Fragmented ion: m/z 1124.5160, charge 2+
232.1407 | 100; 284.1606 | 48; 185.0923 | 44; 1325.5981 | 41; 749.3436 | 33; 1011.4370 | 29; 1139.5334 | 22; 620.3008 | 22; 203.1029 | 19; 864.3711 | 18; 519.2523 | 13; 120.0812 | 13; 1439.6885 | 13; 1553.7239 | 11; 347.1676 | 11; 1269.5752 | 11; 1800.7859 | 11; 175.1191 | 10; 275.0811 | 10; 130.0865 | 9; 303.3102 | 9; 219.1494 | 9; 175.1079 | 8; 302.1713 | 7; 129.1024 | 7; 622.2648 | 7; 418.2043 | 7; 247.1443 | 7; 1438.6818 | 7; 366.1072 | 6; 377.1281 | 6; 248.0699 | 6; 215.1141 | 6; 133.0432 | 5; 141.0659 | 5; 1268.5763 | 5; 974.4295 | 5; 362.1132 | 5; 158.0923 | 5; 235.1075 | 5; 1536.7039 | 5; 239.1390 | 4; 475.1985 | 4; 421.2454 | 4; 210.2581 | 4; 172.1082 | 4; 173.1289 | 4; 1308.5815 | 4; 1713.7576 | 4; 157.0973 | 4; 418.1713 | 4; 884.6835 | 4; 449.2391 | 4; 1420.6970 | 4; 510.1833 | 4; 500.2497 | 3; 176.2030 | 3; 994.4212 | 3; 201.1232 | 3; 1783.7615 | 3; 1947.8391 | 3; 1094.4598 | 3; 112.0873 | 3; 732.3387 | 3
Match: TTVFSC[+57.0215]NLGEKFDETTADGR [99%]
Mods: carbamidomethylation on C6
Chemical formula: C94H146N26O36S
Monoisotopic mass: 2247.0114 Da
Matched intensity: 77%
Taxon: Mus musculus
Observed mass: 2247.017 Da
Residues whose order the peaks leave open: S5-N7
Peak identities:
175.1191 → y1
232.1407 → y2
347.1676 → y3
418.2043 → y4
519.2523 → y5
620.3008 → y6
749.3436 → y7
864.3711 → y8
1011.4370 → y9
1139.5334 → y10
1268.5763 → y11
1325.5981 → y12
1438.6818 → y13
203.1029 → b2
302.1713 → b3
449.2391 → b4
158.0923 → y1-NH3
215.1141 → y2-NH3
994.4212 → y9-NH3
1308.5815 → y12-NH3
185.0923 → b2-H2O
284.1606 → b3-H2O
175.1079 → a2
421.2454 → a4
173.1289 → int(TV-CO)
201.1232 → int(TV)
219.1494 → int(VF-CO)
235.1075 → int(FS)
247.1443 → int(VF)
248.0699 → int(SC[+57.0215])
275.0811 → int(C[+57.0215]N)
362.1132 → int(SC[+57.0215]N)
475.1985 → int(SC[+57.0215]NL)
112.0873 → imm. R-NH3
120.0812 → imm. F
133.0432 → imm. C(cam)

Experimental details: The sample material stems from Mus musculus. Recorded for this sample: strain: C57BL/6J; material: isolated lung alveolar type 2 cells; genotype: Sftpc I73T knock-in with Emc3 deletion in AT2 cells (I73T/CreERT;Emc3 flox/flox). For digestion, trypsin was used. Acquired on Q Exactive HF with HCD.